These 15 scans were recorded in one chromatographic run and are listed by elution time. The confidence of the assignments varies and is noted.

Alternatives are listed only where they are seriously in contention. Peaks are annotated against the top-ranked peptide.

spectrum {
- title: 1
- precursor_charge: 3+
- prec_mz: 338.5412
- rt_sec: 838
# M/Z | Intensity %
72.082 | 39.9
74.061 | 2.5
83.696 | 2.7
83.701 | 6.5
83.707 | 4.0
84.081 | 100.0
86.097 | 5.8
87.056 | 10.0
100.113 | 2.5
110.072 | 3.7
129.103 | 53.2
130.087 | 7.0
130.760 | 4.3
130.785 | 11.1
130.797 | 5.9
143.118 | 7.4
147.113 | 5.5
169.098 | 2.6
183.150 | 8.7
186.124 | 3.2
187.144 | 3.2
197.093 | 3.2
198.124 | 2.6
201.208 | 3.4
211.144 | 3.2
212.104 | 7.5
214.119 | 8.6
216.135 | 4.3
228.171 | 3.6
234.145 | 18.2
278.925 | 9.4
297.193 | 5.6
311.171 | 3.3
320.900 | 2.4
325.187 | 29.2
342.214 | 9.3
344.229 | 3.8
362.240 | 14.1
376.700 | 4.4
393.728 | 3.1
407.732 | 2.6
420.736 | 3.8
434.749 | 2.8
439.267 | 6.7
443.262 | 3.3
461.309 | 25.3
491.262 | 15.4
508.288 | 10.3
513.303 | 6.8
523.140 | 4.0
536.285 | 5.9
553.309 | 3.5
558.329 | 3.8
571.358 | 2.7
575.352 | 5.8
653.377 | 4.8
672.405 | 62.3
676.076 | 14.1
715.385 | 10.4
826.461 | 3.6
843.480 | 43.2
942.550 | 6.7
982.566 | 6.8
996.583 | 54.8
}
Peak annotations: [(147.113, "y1"), (74.061, "y1++"), (234.145, "y2"), (362.240, "y3"), (461.309, "y4"), (575.352, "y5"), (672.405, "y6"), (393.728, "y7++"), (443.262, "y8++"), (228.171, "b2"), (342.214, "b3"), (439.267, "b4"), (553.309, "b5"), (129.103, "y1-H2O"), (130.087, "y1-NH3"), (216.135, "y2-H2O"), (344.229, "y3-H2O"), (558.329, "y5-NH3"), (434.749, "y8-NH3++"), (211.144, "b2-NH3"), (325.187, "b3-NH3"), (536.285, "b5-NH3"), (311.171, "int. VNP"), (72.082, "imm V"), (84.081, "imm K-NH3"), (87.056, "imm N")]
Assignment: KVNPNVKSK
Confidence in the match: 0.99
Modified residues: none | Molecular formula: C44H80N14O13 | Theoretical neutral mass: 1012.6029 Da | Protein: Lysine-specific demethylase 4C (KDM4C, Q9H3R0) | Species: Homo sapiens | Observed mass: 1012.602 Da

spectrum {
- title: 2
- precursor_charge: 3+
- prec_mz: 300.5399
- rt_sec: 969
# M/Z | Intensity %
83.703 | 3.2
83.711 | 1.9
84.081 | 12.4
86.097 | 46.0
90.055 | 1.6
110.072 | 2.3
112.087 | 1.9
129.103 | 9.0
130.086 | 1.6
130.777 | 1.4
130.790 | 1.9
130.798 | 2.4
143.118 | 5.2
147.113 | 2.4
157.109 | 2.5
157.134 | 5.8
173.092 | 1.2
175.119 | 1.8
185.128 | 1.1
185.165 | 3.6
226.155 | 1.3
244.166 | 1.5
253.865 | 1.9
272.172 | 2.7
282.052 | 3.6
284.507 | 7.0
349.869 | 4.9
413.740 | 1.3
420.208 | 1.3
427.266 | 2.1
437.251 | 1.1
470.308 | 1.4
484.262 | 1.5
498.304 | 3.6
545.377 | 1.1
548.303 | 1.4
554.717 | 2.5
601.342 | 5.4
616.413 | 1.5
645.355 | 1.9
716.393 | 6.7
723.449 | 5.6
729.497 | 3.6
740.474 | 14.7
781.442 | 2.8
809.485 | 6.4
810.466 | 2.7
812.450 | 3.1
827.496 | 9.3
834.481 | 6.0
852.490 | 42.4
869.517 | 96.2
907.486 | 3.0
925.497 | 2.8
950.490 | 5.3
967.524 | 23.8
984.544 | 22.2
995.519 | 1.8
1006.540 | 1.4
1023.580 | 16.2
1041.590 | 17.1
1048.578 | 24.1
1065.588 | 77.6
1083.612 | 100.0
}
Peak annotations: [(147.113, "y1"), (545.377, "y5"), (616.413, "y6"), (729.497, "y7"), (129.103, "y1-H2O"), (130.086, "y1-NH3"), (143.118, "a2"), (84.081, "imm K-NH3"), (86.097, "imm L/I")]
Assignment: AVLAKAKAK
Confidence in the match: 0.70
Observed mass: 898.598 Da

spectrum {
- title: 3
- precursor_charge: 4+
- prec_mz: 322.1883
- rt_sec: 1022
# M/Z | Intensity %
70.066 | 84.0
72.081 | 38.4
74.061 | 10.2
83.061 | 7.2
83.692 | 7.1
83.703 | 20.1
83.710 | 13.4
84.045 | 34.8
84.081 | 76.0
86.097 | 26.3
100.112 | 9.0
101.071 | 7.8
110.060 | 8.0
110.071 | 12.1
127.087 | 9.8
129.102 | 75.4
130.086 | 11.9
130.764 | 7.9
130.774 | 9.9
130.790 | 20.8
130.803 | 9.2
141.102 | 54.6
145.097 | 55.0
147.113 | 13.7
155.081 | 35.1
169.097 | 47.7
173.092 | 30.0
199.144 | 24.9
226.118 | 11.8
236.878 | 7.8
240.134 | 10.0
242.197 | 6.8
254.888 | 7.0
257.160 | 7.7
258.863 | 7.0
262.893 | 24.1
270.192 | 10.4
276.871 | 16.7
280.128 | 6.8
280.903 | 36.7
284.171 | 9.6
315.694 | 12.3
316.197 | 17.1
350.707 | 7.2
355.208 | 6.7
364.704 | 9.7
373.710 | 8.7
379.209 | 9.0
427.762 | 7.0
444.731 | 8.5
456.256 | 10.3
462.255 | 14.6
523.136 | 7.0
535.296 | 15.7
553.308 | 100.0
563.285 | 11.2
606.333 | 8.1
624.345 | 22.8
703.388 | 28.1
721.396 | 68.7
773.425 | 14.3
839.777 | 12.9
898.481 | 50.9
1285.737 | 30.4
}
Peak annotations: [(147.113, "y1"), (74.061, "y1++"), (773.425, "y6"), (444.731, "y7++"), (270.192, "b2"), (257.160, "b4++"), (898.481, "b7"), (129.102, "y1-H2O"), (130.086, "y1-NH3"), (127.087, "b2-NH3++"), (242.197, "a2"), (1285.737, "parent"), (84.045, "imm Q-NH3"), (84.081, "imm K-NH3"), (86.097, "imm L/I"), (101.071, "imm Q")]
Assignment: RLKDNRDLQK
Confidence in the match: 0.90
Modified residues: none | Molecular formula: C53H96N20O17 | Theoretical neutral mass: 1284.7262 Da | Protein: Spectrin beta chain, non-erythrocytic 1 (SPTBN1, Q01082) | Species: Homo sapiens | Observed mass: 1284.724 Da
Looks chimeric with: ATAPAPTAHK, charge 3, m/z 322.18; its peaks: b2 173.092, y2 284.171, y3 355.208, y4 456.256, y5 553.308, y6 624.345, y7 721.396

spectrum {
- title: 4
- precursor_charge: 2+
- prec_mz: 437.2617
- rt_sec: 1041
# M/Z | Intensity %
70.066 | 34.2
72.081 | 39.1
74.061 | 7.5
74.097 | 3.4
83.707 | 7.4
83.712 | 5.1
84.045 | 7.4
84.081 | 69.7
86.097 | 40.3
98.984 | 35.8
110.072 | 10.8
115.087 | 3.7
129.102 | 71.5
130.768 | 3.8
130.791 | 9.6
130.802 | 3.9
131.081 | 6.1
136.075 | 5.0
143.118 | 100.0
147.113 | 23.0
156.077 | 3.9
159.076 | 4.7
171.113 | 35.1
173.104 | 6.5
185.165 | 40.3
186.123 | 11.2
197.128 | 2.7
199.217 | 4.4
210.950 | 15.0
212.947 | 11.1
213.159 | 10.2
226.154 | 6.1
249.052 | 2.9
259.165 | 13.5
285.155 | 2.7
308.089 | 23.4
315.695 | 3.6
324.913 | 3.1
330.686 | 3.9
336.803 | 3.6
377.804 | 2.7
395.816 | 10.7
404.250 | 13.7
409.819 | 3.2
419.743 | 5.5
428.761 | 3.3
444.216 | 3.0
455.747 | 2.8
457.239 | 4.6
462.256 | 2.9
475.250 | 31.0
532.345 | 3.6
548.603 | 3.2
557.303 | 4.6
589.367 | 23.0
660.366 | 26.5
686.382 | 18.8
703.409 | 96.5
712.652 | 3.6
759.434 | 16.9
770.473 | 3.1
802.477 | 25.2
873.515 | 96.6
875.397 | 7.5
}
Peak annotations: [(147.113, "y1"), (404.250, "y4"), (532.345, "y5"), (589.367, "y6"), (703.409, "y7"), (802.477, "y8"), (171.113, "b2"), (285.155, "b3"), (129.102, "y1-H2O"), (686.382, "y7-NH3"), (143.118, "a2"), (873.515, "parent"), (72.081, "imm V"), (84.081, "imm K-NH3"), (86.097, "imm L/I")]
Assignment: AVNGKGSLK
Confidence in the match: 0.99
Modified residues: none | Molecular formula: C37H68N12O12 | Theoretical neutral mass: 872.5080 Da | Protein: Lysosomal acid glucosylceramidase (GBA1, P04062) | Species: Homo sapiens | Observed mass: 872.509 Da

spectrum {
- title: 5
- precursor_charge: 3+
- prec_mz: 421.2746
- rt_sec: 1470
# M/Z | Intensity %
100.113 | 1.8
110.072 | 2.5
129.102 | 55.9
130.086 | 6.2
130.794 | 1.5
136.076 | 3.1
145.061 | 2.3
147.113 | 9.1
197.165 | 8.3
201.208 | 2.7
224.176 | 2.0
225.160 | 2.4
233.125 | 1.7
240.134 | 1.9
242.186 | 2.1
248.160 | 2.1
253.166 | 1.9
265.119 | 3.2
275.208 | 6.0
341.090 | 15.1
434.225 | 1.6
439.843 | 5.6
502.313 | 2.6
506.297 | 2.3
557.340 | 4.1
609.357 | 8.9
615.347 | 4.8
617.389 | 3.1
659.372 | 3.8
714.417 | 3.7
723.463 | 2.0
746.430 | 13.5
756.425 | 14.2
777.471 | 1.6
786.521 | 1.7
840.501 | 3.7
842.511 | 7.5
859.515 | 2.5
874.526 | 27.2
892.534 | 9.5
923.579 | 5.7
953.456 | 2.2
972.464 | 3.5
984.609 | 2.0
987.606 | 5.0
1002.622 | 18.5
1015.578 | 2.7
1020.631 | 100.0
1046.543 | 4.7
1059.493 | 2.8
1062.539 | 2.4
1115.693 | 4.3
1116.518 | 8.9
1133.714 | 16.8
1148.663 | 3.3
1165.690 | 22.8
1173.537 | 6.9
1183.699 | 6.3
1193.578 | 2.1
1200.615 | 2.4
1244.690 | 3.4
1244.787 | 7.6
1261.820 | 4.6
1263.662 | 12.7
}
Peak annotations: [(147.113, "y1"), (275.208, "y2"), (786.521, "y6"), (923.579, "y7"), (1020.631, "y8"), (1133.714, "y9"), (242.186, "b2"), (987.606, "b8"), (1115.693, "b9"), (129.102, "y1-H2O"), (130.086, "y1-NH3"), (1002.622, "y8-H2O"), (224.176, "b2-H2O"), (225.160, "b2-NH3"), (617.389, "int. PHRLI"), (746.430, "int. PHRLIE"), (110.072, "imm H")]
Assignment: KLPHRLIEKK
Confidence in the match: 0.99
Modified residues: none | Molecular formula: C58H104N18O13 | Theoretical neutral mass: 1260.8030 Da | Observed mass: 1260.802 Da

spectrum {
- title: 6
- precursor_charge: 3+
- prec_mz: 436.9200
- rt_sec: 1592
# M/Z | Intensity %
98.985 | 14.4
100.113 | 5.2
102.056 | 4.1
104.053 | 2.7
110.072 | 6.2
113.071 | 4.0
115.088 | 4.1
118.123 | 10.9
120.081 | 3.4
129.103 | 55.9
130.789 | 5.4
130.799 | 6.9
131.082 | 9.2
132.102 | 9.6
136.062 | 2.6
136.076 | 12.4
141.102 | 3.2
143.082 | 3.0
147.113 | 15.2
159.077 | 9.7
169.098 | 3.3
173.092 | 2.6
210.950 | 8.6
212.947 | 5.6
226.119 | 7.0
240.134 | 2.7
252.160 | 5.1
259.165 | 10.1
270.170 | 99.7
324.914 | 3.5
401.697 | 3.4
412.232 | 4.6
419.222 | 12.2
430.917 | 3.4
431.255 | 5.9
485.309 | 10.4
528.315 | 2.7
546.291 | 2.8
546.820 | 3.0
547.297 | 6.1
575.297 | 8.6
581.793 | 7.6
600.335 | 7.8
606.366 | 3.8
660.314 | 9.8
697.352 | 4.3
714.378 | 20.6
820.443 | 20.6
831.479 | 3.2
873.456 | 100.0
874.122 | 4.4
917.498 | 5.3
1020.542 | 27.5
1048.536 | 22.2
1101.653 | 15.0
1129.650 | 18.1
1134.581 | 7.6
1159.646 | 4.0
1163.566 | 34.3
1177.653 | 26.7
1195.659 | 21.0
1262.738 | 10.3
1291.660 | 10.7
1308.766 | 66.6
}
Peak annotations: [(132.102, "y1"), (606.366, "y5"), (412.232, "b4"), (575.297, "b5"), (831.479, "b7"), (1177.653, "b10"), (1159.646, "b10-H2O"), (547.297, "a5"), (430.917, "parent-H2O+++"), (104.053, "imm M"), (136.076, "imm Y")]
Assignment: RPASYKKKSML
Confidence in the match: 0.90
Modified residues: none | Molecular formula: C58H101N17O15S | Theoretical neutral mass: 1307.7384 Da | Protein: Platelet-derived growth factor receptor alpha (PDGFRA, P16234) | Species: Homo sapiens | Observed mass: 1307.738 Da

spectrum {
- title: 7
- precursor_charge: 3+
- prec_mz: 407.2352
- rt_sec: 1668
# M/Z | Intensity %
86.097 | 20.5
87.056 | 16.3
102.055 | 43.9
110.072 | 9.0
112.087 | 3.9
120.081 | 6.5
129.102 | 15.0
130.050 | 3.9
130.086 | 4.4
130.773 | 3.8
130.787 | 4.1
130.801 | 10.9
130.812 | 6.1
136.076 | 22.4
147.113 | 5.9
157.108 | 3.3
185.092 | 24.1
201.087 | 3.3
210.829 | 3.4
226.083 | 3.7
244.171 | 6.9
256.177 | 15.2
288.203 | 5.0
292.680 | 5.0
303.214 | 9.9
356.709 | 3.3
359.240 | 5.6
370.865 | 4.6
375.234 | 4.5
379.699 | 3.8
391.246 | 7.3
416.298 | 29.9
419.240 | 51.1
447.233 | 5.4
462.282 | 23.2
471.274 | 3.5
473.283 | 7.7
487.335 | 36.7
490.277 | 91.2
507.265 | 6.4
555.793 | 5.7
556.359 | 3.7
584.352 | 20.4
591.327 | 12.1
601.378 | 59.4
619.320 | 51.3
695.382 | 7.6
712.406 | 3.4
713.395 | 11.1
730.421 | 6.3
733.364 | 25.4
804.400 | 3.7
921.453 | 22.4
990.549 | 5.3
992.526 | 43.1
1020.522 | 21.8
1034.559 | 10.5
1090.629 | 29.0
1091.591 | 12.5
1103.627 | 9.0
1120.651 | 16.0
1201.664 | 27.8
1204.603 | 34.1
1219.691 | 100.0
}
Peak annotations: [(147.113, "y1"), (303.214, "y2"), (416.298, "y3"), (487.335, "y4"), (244.171, "y4++"), (601.378, "y5"), (730.421, "y6"), (256.177, "b2"), (419.240, "b3"), (490.277, "b4"), (619.320, "b5"), (733.364, "b6"), (804.400, "b7"), (129.102, "y1-H2O"), (130.086, "y1-NH3"), (584.352, "y5-NH3"), (292.680, "y5-NH3++"), (712.406, "y6-H2O"), (713.395, "y6-NH3"), (356.709, "y6-H2O++"), (391.246, "a3"), (462.282, "a4"), (591.327, "a5"), (1219.691, "parent"), (201.087, "int. AE"), (86.097, "imm L/I"), (87.056, "imm N"), (102.055, "imm E"), (112.087, "imm R-NH3"), (136.076, "imm Y")]
Assignment: RVYAENAIRK
Confidence in the match: 0.99
Modified residues: none | Molecular formula: C53H90N18O15 | Theoretical neutral mass: 1218.6833 Da | Protein: Charged multivesicular body protein 1a (CHMP1A, Q9HD42) | Species: Homo sapiens | Observed mass: 1218.684 Da

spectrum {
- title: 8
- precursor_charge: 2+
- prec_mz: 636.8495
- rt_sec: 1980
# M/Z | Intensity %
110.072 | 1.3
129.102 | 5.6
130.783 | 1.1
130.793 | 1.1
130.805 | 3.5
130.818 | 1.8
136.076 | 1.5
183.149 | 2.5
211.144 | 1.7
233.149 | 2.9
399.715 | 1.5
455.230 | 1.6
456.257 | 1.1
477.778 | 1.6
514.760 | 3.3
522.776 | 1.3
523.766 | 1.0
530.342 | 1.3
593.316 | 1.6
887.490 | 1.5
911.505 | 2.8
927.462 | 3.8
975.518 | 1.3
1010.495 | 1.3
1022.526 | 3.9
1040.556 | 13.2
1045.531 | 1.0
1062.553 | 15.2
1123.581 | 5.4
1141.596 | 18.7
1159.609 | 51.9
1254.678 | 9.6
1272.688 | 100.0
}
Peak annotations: [(233.149, "y2"), (975.518, "y8"), (1062.553, "y9"), (1159.609, "y10"), (211.144, "b2"), (911.505, "b8"), (456.257, "b8++"), (1040.556, "b9"), (1141.596, "b10"), (1045.531, "y9-NH3"), (522.776, "y9-H2O++"), (1123.581, "b10-H2O"), (183.149, "a2"), (1272.688, "parent")]
Assignment: LPSQSRNKETL
Confidence in the match: 0.99
Modified residues: none | Molecular formula: C53H93N17O19 | Theoretical neutral mass: 1271.6834 Da | Protein: Zinc finger protein 638 (ZNF638, Q14966) | Species: Homo sapiens | Observed mass: 1271.684 Da

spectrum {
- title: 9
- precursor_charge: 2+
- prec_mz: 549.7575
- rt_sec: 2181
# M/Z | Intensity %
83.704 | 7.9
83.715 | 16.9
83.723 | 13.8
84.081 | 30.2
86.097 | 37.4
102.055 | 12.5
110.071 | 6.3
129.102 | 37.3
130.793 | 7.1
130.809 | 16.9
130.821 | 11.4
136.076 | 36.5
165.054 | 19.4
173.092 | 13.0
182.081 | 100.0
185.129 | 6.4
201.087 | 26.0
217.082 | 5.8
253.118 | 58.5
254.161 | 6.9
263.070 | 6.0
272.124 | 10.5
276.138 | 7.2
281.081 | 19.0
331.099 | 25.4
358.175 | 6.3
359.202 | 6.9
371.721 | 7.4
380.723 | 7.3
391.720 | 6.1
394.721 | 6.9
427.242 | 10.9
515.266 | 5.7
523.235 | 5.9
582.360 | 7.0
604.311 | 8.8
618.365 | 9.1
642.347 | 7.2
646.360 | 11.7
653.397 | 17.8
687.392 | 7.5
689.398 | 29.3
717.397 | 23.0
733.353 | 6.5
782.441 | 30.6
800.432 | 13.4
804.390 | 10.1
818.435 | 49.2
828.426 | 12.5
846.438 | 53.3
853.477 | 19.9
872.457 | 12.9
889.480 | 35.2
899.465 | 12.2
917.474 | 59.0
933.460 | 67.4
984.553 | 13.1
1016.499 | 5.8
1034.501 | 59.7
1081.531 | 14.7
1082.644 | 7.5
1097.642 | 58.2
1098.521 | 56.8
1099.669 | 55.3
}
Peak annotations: [(281.081, "y2"), (254.161, "b2"), (687.392, "b6"), (818.435, "b7"), (933.460, "b8"), (102.055, "y1-CH4SO"), (217.082, "y2-CH4SO"), (263.070, "y2-H2O"), (84.081, "imm K-NH3")]
Assignment: RPKTFGMDM(ox)
Confidence in the match: 0.90
Modified residues: oxidation on M9 | Molecular formula: C46H75N13O14S2 | Theoretical neutral mass: 1097.4998 Da | Protein: Regulator of G-protein signaling 1 (RGS1, Q08116) | Species: Homo sapiens | Observed mass: 1097.500 Da

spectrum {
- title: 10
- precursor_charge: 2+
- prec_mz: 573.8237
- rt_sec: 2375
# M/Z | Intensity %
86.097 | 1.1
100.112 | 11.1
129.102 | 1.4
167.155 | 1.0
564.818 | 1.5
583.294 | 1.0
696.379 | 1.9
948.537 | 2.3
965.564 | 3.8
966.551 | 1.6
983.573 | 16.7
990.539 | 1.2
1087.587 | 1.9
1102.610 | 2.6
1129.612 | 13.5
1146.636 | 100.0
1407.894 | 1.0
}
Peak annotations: [(990.539, "y8"), (583.294, "b5"), (696.379, "b6"), (965.564, "b8"), (948.537, "b8-NH3"), (564.818, "parent-H2O++"), (1146.636, "parent"), (86.097, "imm L/I")]
Assignment: RTTSHLLRY
Confidence in the match: 0.90
Modified residues: none | Molecular formula: C50H83N17O14 | Theoretical neutral mass: 1145.6305 Da | Protein: Histone-lysine N-methyltransferase 2A (KMT2A, Q03164) | Species: Homo sapiens | Observed mass: 1145.633 Da

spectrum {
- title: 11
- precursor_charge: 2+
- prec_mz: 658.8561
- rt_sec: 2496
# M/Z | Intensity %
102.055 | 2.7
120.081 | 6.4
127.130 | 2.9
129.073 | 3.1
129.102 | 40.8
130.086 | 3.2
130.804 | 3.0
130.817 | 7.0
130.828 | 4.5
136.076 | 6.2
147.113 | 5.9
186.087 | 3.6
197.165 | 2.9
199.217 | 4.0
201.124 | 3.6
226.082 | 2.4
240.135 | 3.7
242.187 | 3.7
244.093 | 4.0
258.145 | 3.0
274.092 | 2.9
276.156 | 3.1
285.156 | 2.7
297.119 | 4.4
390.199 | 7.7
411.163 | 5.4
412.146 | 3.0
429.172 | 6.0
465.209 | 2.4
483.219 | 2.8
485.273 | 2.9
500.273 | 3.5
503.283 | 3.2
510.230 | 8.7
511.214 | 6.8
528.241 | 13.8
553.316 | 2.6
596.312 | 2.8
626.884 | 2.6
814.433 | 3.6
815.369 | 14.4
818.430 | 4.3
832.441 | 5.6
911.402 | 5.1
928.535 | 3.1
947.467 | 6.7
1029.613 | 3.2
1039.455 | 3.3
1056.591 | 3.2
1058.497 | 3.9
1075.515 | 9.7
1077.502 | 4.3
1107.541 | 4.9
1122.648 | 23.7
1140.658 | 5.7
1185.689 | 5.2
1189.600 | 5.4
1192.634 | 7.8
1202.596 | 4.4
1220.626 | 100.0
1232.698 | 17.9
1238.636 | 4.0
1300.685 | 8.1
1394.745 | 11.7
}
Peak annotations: [(147.113, "y1"), (276.156, "y2"), (390.199, "y3"), (503.283, "y4"), (832.441, "y7"), (947.467, "y8"), (242.187, "b2"), (485.273, "b4"), (814.433, "b7"), (129.102, "y1-H2O"), (130.086, "y1-NH3"), (258.145, "y2-H2O"), (1058.497, "y9-NH3"), (102.055, "imm E")]
Assignment: KIQDESLINEK
Confidence in the match: 0.90
Modified residues: none | Molecular formula: C56H97N15O21 | Theoretical neutral mass: 1315.6983 Da | Protein: Serine/threonine-protein phosphatase 6 regulatory ankyrin repeat subunit B (ANKRD44, Q8N8A2) | Species: Homo sapiens | Observed mass: 1315.698 Da

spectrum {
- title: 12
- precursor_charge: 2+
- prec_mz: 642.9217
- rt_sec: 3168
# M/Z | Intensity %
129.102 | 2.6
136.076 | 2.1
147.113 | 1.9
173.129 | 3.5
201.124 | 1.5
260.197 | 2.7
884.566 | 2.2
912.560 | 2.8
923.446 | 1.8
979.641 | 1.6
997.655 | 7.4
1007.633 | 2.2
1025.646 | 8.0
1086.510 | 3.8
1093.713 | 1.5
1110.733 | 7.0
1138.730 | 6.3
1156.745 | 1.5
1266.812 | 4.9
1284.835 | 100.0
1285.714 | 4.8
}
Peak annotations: [(147.113, "y1"), (260.197, "y2"), (912.560, "b8"), (1025.646, "b9"), (1138.730, "b10"), (129.102, "y1-H2O"), (1110.733, "y10-H2O"), (1007.633, "b9-H2O"), (884.566, "a8"), (997.655, "a9"), (1284.835, "parent")]
Assignment: RTVLKNLSLLK
Confidence in the match: 0.90
Other contenders: KKIRLEKEIK (0.05)
The evidence is split between these peptides.
Modified residues: none | Molecular formula: C58H109N17O15 | Theoretical neutral mass: 1283.8289 Da | Protein: TP53-target gene 5 protein (TP53TG5, Q9Y2B4) | Species: Homo sapiens | Observed mass: 1283.829 Da

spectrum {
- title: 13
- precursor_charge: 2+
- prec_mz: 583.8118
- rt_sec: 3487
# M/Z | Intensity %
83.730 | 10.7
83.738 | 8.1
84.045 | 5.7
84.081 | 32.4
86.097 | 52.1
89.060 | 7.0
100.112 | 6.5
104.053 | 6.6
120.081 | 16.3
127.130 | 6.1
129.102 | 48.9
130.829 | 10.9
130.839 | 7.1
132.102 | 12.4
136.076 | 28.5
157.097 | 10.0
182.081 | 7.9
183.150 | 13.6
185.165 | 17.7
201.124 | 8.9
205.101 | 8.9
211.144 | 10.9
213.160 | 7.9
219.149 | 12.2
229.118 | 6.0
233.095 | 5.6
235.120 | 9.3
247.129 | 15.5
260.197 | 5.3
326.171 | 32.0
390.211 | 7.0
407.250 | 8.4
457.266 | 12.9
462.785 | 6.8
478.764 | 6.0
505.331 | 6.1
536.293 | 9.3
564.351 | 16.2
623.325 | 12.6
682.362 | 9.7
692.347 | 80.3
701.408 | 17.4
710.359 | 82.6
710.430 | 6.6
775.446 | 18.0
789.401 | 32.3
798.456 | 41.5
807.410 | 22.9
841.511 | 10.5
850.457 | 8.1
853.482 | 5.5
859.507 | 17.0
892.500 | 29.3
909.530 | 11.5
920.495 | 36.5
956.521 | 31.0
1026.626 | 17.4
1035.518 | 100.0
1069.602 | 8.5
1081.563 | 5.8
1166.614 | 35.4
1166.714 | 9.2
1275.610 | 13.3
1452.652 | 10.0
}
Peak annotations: [(132.102, "y1"), (247.129, "y2"), (457.266, "y4"), (407.250, "b3"), (536.293, "b4"), (623.325, "b5"), (710.359, "b6"), (807.410, "b7"), (920.495, "b8"), (1035.518, "b9"), (229.118, "y2-H2O"), (692.347, "b6-H2O"), (789.401, "b7-H2O"), (682.362, "a6"), (892.500, "a8"), (1166.614, "parent"), (183.150, "int. PL-CO"), (211.144, "int. PL"), (326.171, "int. PLD"), (84.045, "imm E-H2O"), (86.097, "imm L/I")]
Assignment: RIHESSPLDL
Confidence in the match: 0.99
Modified residues: none | Molecular formula: C50H83N15O17 | Theoretical neutral mass: 1165.6091 Da | Protein: Ankyrin repeat and SOCS box protein 6 (ASB6, Q9NWX5) | Species: Homo sapiens | Observed mass: 1165.609 Da

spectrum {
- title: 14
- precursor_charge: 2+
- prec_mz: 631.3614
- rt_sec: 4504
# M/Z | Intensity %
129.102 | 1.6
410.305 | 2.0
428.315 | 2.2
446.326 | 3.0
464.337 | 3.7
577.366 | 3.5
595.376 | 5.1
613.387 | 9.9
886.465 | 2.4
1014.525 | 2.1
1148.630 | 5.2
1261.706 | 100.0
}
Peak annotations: [(886.465, "b7-NH3"), (1014.525, "b8-NH3")]
Assignment: (pyro)-QPRRWPVQVL
Confidence in the match: 0.60
Observed mass: 1260.708 Da

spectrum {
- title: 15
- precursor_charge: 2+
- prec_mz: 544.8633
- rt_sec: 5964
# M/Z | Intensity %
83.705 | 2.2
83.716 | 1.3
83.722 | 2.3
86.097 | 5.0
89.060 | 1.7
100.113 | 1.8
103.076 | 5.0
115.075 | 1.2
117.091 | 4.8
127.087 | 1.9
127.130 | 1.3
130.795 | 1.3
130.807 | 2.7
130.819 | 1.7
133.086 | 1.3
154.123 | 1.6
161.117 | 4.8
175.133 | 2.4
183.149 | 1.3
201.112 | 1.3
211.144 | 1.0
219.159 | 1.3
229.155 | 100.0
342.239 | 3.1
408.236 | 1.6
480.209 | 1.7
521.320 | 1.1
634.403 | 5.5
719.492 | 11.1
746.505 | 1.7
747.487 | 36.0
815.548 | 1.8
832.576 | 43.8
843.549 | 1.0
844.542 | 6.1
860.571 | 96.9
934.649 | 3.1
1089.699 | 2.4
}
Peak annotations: [(229.155, "y2"), (342.239, "y3"), (934.649, "y8"), (408.236, "b4"), (521.320, "b5"), (634.403, "b6"), (747.487, "b7"), (860.571, "b8"), (211.144, "y2-H2O"), (843.549, "b8-NH3"), (127.087, "a2"), (719.492, "a7"), (832.576, "a8"), (86.097, "imm L/I")]
Assignment: GPPRLLLLPL
Confidence in the match: 0.99
Modified residues: none | Molecular formula: C53H93N13O11 | Theoretical neutral mass: 1087.7118 Da | Protein: T-cell antigen CD7 (CD7, P09564) | Species: Homo sapiens | Observed mass: 1087.712 Da

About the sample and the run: Source organism: Homo sapiens. Frozen tumor tissue homogenized in CHAPS lysis buffer; MHC I complexes immunoprecipitated with W6/32 antibody beads, acid-eluted, peptides desalted on C18 stage tips; label-free nanoLC-MS/MS (C18, positive mode) on Q Exactive HF or Orbitrap Exploris 480. Sample details: material: lung tumor tissue; clinical group: non-small cell lung carcinoma; extract: MHC class I immunoprecipitation (W6/32), eluted peptides. Digestion: none; peptides measured without protease treatment.